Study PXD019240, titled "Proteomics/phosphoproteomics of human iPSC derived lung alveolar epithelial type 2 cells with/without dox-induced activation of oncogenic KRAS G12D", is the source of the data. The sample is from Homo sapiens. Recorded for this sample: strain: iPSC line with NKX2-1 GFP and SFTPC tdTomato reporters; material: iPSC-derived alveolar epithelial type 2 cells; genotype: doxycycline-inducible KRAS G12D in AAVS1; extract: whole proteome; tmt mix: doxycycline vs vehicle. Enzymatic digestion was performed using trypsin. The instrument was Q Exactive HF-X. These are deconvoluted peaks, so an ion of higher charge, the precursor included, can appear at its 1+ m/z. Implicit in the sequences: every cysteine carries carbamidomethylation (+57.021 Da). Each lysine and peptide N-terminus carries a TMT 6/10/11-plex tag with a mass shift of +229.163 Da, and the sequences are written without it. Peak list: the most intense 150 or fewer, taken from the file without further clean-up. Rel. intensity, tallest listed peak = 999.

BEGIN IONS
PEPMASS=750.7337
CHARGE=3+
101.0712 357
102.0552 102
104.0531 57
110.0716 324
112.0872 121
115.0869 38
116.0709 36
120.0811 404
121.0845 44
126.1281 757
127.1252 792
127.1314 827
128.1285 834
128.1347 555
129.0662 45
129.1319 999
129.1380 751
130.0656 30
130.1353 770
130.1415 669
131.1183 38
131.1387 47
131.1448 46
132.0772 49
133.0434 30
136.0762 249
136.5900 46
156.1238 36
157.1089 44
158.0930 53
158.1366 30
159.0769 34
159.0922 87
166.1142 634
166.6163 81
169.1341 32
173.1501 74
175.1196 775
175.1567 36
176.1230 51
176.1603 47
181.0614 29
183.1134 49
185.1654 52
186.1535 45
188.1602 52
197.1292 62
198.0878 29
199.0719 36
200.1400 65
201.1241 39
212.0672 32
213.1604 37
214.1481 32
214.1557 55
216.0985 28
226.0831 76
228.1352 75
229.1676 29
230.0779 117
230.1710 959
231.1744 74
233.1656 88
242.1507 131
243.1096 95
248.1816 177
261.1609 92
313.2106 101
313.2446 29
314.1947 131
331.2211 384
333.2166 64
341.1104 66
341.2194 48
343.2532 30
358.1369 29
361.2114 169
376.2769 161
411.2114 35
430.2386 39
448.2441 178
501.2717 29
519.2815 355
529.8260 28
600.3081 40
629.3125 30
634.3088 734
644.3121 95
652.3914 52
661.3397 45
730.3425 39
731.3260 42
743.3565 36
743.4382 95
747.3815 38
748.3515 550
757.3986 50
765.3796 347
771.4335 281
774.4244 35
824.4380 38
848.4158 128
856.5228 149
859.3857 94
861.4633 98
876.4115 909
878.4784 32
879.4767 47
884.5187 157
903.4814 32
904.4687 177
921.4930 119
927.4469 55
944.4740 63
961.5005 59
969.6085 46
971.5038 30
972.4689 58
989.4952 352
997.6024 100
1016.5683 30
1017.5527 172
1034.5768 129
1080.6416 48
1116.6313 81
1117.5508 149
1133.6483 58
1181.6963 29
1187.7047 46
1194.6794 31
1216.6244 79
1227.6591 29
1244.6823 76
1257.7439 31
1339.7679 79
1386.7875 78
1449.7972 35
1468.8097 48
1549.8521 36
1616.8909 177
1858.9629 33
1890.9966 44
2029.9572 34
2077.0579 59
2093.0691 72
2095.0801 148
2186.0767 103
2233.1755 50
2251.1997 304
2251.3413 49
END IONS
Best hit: MSADNQLQVIFITNDRR
Probability correct: 99%
Alternatives: none
Error: +0.1 ppm | Backbone bonds with an ion: 14 of 16 | Source protein: Exosome complex exonuclease RRP44 (DIS3, Q9Y2L1) | Position in protein: 163-179 | Taxon: Homo sapiens | Measured neutral mass: 2249.179 Da
Marked peaks: 175.12 [y1], 331.22 [y2], 166.11 [y2++], 661.34 [y5], 774.42 [y6], 921.49 [y7], 1034.58 [y8], 1133.65 [y9], 1616.89 [y13], 361.21 [b1], 448.24 [b2], 519.28 [b3], 634.31 [b4], 748.35 [b5], 876.41 [b6], 989.50 [b7], 1117.55 [b8], 1216.62 [b9], 157.11 [y1-H2O], 158.09 [y1-NH3], 313.21 [y2-H2O], 314.19 [y2-NH3], 644.31 [y5-NH3], 757.40 [y6-NH3], 903.48 [y7-H2O], 904.47 [y7-NH3], 1016.57 [y8-H2O], 1017.55 [y8-NH3], 1244.68 [y10-NH3], 501.27 [b3-H2O], 730.34 [b5-H2O], 731.33 [b5-NH3], 859.39 [b6-NH3], 972.47 [b7-NH3], 333.22 [a1], 848.42 [a6], 961.50 [a7], 159.08 [int(SA)], 185.17 [int(VI-CO)], 198.09 [int(TN-H2O)], 200.14 [int(QV-CO)], 213.16 [int(VI)], 214.16 [int(QL-CO)], 216.10 [int(TN)], 228.14 [int(QV)], 230.08 [int(DN)], 233.17 [int(IF-CO)], 242.15 [int(QL)], 243.11 [int(NQ)], 261.16 [int(IF)], 341.22 [int(LQV)], 358.14 [int(DNQ)], 101.07 [Imm-Q], 104.05 [Imm-M], 112.09 [Imm-R-NH3], 120.08 [Imm-F], 230.17 [cleaved tag], 126.13 [reporter ion], 127.13 [reporter ion], 127.13 [reporter ion], 128.13 [reporter ion], 128.13 [reporter ion], 129.13 [reporter ion], 129.14 [reporter ion], 130.14 [reporter ion], 130.14 [reporter ion], 131.14 [reporter ion], 131.14 [reporter ion], 121.08 [Imm-F isotope], 166.62 [y2++ isotope], 176.12 [y1 isotope], 231.17 [cleaved tag isotope]